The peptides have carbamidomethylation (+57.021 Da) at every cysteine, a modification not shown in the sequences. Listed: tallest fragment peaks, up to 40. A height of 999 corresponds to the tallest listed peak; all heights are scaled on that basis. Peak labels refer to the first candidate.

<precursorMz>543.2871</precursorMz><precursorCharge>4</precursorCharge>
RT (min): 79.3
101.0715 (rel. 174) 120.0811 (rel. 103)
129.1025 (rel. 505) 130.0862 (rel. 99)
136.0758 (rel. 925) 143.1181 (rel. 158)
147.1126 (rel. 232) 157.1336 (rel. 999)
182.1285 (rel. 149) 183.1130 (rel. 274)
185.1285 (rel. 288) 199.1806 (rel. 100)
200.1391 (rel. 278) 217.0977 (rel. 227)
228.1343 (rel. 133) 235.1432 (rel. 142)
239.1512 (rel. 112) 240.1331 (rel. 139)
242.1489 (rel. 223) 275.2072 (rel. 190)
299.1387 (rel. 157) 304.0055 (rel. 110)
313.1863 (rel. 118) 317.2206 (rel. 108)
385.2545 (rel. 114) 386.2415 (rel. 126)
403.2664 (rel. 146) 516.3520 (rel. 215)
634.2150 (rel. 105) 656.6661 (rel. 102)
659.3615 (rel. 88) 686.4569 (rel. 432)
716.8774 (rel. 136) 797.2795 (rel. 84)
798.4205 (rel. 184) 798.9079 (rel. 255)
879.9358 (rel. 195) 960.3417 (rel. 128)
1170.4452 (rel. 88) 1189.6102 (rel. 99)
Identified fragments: 157.1336 [a2] | 136.0758 [imm Y] | 129.1025 [y1-H2O] | 686.4569 [y6] | 185.1285 [b2] | 200.1391 [internal QV-CO] | 147.1126 [y1] | 242.1489 [internal LQ] | 516.3520 [y4] | 879.9358 [y14^2] | 275.2072 [y2] | 101.0715 [imm Q] | 403.2664 [y3] | 716.8774 [y12^2] | 228.1343 [internal QV] | 386.2415 [y3-NH3] | 313.1863 [b3] | 385.2545 [y3-H2O] | 130.0862 [y1-NH3] | 1189.6102 [y10] | 659.3615 [y11^2]
Peptide call: ALQVYYDKDCDLGLIQKK
Reliability: firm, 99%
Other contenders: none close
Modifications: only the fixed ones
Chemical formula: C97H156N24O30S
Theoretical neutral mass: 2169.1140 Da
Matched intensity: 68%
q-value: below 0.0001
Source protein: Ketol-acid reductoisomerase (NADP(+)) (ilvC, A0AAI8MPY0)
Location: 2-19
Observed mass: 2169.119 Da

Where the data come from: The sample analysed here came from Helicobacter cinaedi CCUG 18818 = ATCC BAA-847. Sample details: strain: ATCC BAA-847. The proteins were cleaved with trypsin. Instrument | Q Exactive HF.